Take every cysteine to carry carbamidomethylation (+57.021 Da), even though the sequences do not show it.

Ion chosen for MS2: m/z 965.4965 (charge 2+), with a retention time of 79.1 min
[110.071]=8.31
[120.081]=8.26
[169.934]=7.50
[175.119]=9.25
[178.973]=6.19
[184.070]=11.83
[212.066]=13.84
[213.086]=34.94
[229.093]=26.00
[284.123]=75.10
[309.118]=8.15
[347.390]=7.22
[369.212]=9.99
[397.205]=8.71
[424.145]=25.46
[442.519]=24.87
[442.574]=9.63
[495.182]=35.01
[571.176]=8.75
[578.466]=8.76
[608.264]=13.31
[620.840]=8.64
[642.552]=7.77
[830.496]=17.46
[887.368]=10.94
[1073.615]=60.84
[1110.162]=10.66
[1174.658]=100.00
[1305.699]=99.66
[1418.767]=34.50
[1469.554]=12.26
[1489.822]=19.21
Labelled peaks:
y1 +R	175.119
y7	830.496
y10 +GSV	1073.615
y11 +T	1174.658
y12 +M	1305.699
y14 +AL	1489.822
b2 +NN	229.093
b2-NH3	212.066
b3-NH3	309.118
b4-NH3	424.145
b5-NH3	495.182
b6-NH3	608.264
int PD	213.086
int PDA	284.123
int PDAL	397.205
ID: NNPDALMTGSVMLQILGR
Match probability: 0.90
Elemental formula: C81H140N24O26S2
Calculated monoisotopic mass: 1928.9812 Da
Matched intensity: 74%
Backbone bonds with an ion: 7 of 17
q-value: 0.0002
Protein: Uncharacterized protein (HMPREF9195_02278, A0AA87TE09)
Location: 126-143
Order taken from the database: P3-D4, A5-L6, G9-V11, M12-G17

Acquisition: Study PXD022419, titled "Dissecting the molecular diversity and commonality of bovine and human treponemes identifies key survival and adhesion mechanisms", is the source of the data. Recorded for this sample: material: cell pellet. The sample was digested using trypsin. Analysis was carried out on Q Exactive.